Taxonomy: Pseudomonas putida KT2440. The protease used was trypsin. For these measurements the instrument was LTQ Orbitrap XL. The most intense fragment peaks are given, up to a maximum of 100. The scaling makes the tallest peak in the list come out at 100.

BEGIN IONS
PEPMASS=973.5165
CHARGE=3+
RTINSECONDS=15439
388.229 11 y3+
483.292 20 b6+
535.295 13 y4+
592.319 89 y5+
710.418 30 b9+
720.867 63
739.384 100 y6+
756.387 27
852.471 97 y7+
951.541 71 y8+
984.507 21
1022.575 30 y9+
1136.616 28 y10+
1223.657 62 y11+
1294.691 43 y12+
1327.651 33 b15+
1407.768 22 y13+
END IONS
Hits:
  VVAGGVGGITESDANLALASNAVLFGFNVR: strong
Modified residues: none | Molecular formula: C129H208N36O41 | Calculated monoisotopic mass: 2917.5298 Da | Matched intensity: 85% | Cleavages seen: 14 of 29 | Observed mass: 2917.528 Da